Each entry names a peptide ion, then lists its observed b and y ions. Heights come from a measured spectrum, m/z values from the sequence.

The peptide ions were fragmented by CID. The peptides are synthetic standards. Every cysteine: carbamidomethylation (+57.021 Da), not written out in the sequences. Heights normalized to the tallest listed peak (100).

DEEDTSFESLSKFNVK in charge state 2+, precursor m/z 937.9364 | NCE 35
360.224, 10 y3
374.119, 6 b3
489.146, 10 b4
507.293, 26 y4
526.293, 6 y9^2
590.194, 14 b5
599.827, 6 y10^2
635.388, 17 y5
643.343, 7 y11^2
677.226, 11 b6
684.794, 6 b12^2
693.867, 86 y12^2
722.420, 54 y6
751.380, 36 y13^2
758.328, 8 b13^2
815.902, 52 y14^2
824.294, 11 b7
835.504, 28 y7
864.884, 16 b15^2
880.423, 100 y15^2
922.536, 85 y8
953.337, 9 b8
1040.369, 8 b9
1051.578, 50 y9
1153.453, 12 b10
1198.647, 48 y10
1240.485, 9 b11
1285.679, 45 y11
1368.580, 5 b12
1386.726, 13 y12
1501.753, 8 y13
1515.649, 10 b13
1629.692, 12 b14
1630.796, 8 y14
1728.760, 17 b15

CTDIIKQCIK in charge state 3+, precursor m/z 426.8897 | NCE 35
147.113, 6 y1
260.197, 2 y2
262.086, 5 b2
274.647, 5 y4^2
338.694, 28 y5^2
366.191, 2 b6^2
377.113, 20 b3
395.236, 43 y6^2
420.228, 10 y3
430.221, 1 b7^2
451.778, 47 y7^2
490.197, 13 b4
509.292, 100 y8^2
548.286, 22 y4
559.816, 46 y9^2
566.778, 4 b9^2
603.281, 7 b5
676.381, 12 y5
731.376, 1 b6
789.465, 1 y6
859.434, 1 b7
1019.465, 1 b8
1132.549, 1 b9

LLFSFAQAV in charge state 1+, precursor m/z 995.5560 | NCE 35
317.182, 1 y3
374.244, 1 b3
388.219, 1 y4
461.276, 3 b4
535.287, 4 y5
608.344, 10 b5
622.320, 5 y6
679.381, 22 b6
769.388, 13 y7
807.440, 38 b7
878.477, 100 b8
882.472, 1 y8

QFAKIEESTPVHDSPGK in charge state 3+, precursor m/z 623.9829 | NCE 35
204.134, 2 y2
238.137, 1 b4^2
252.127, 1 y5^2
276.134, 6 b2
301.187, 7 y3
320.656, 6 y6^2
347.171, 3 b3
359.200, 3 b6^2
370.190, 2 y7^2
388.219, 13 y4
418.717, 29 y8^2
467.237, 3 b8^2
469.241, 4 y9^2
475.266, 3 b4
503.246, 12 y5
512.757, 10 y10^2
517.761, 14 b9^2
566.288, 11 b10^2
577.278, 9 y11^2
588.350, 13 b5
615.822, 100 b11^2
640.305, 15 y6
641.799, 6 y12^2
684.351, 4 b12^2
698.341, 17 y13^2
717.393, 2 b6
739.373, 5 y7
762.389, 6 y14^2
785.381, 4 b14^2
797.907, 21 y15^2
836.426, 33 y8
846.436, 5 b7
862.418, 11 b16^2
871.441, 9 y16^2
933.468, 1 b8
937.474, 1 y9
1024.506, 2 y10
1034.515, 3 b9
1131.568, 1 b10
1153.548, 1 y11

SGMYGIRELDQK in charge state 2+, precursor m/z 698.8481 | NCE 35
275.171, 19 y2
276.101, 4 b3
390.198, 3 y3
394.717, 1 y6^2
439.165, 1 b4
447.711, 1 b8^2
451.259, 1 y7^2
479.769, 1 y8^2
496.186, 1 b5
503.282, 4 y4
504.253, 1 b9^2
561.301, 4 y9^2
561.766, 4 b10^2
609.270, 2 b6
625.795, 1 b11^2
626.821, 4 y10^2
632.325, 2 y5
655.332, 1 y11^2
765.371, 2 b7
788.426, 6 y6
894.414, 5 b8
901.510, 2 y7
958.532, 8 y8
1007.498, 8 b9
1121.595, 2 y9
1122.525, 100 b10
1250.583, 11 b11
1252.635, 2 y10

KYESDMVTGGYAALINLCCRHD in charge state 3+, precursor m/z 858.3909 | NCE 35
271.104, 4 y2
292.166, 6 b2
294.121, 3 y4^2
312.137, 1 b5^2
374.137, 3 y5^2
421.208, 9 b3
427.192, 9 b7^2
427.205, 9 y3
430.679, 7 y6^2
487.700, 7 y7^2
506.226, 2 b9^2
508.240, 4 b4
544.242, 11 y8^2
587.235, 21 y4
600.784, 5 y9^2
616.269, 9 b11^2
623.267, 24 b5
636.303, 18 y10^2
651.787, 11 b12^2
671.821, 16 y11^2
687.306, 21 b13^2
743.848, 16 b14^2
747.266, 48 y5
753.353, 8 y12^2
754.308, 14 b6
781.864, 7 y13^2
800.390, 15 b15^2
810.375, 46 y14^2
853.376, 1 b7
857.411, 1 b16^2
860.350, 3 y6
860.898, 3 y15^2
910.433, 55 y16^2
913.953, 6 b17^2
954.424, 12 b8
974.393, 88 y7
1011.445, 8 b9
1033.466, 31 y18^2
1068.467, 26 b10
1076.982, 100 y19^2
1087.477, 44 y8
1152.035, 18 b20^2
1200.561, 18 y9
1220.564, 2 b21^2
1231.530, 7 b11
1271.598, 13 y10
1302.567, 6 b12
1342.635, 9 y11
1373.604, 17 b13
1486.688, 10 b14
1505.699, 1 y12
1562.720, 1 y13
1599.772, 3 b15
1619.742, 3 y14
1713.815, 1 b16
1720.789, 1 y15
1819.858, 1 y16
1826.899, 1 b17
1986.930, 1 b18

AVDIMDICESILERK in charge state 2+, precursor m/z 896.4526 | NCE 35
286.140, 23 b3
303.214, 15 y2
399.224, 18 b4
432.257, 17 y3
517.769, 2 y8^2
530.264, 10 b5
545.341, 32 y4
574.311, 13 y9^2
645.291, 27 b6
658.425, 11 y5
697.344, 31 y11^2
745.457, 62 y6
753.886, 100 y12^2
758.375, 17 b7
811.400, 63 y13^2
823.400, 6 b14^2
860.934, 9 y14^2
874.499, 33 y7
918.406, 4 b8
1034.530, 87 y8
1047.448, 8 b9
1134.481, 6 b10
1147.614, 68 y9
1247.565, 6 b11
1262.641, 65 y10
1360.649, 4 b12
1393.681, 38 y11
1489.691, 6 b13
1506.766, 3 y12
1621.792, 4 y13
1645.792, 3 b14